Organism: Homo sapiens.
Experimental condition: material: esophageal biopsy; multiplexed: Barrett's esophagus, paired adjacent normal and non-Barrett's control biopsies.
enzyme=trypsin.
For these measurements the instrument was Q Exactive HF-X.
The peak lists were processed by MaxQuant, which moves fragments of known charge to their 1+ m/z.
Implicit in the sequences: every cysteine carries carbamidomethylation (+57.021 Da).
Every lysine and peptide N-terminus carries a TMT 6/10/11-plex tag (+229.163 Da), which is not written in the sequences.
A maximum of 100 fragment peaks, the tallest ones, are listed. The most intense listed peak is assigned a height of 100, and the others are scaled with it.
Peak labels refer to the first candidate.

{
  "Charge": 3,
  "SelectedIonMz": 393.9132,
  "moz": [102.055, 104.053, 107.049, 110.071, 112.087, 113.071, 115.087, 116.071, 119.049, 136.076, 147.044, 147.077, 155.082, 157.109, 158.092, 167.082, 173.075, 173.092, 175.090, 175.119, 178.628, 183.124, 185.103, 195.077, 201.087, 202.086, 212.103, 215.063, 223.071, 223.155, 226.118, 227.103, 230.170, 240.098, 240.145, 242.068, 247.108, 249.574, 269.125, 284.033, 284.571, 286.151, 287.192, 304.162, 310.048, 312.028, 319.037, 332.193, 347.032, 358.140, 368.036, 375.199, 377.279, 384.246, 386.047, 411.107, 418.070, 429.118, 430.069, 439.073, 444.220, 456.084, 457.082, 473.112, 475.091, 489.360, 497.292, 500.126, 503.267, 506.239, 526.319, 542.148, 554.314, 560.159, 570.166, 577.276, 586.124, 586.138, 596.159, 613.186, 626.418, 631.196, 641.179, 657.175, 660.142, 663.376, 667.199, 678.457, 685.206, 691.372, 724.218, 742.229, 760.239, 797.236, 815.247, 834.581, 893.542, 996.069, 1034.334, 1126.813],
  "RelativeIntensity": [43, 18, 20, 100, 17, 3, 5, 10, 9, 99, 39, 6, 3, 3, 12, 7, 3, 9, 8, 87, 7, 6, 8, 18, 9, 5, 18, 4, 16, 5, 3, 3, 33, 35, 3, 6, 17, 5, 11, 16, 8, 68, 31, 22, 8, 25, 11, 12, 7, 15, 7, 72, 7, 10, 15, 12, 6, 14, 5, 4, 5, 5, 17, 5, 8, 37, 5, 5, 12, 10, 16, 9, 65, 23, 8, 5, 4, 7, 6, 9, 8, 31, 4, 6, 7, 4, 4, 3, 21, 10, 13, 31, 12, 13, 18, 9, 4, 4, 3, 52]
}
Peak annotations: Imm-H = 110.071; tag ion = 230.170; b_1 = 287.192; b_2 = 384.246; y_2 = 489.360; b_3 = 497.292; a_4 = 526.319; b_4 = 554.314; y_3 = 626.418; a_5 = 663.376; b_5 = 691.372; y_6 = 893.542
Peptide: GPP(ox)GHIK
Confidence: tentative
Precursor neutral mass: 1178.718 Da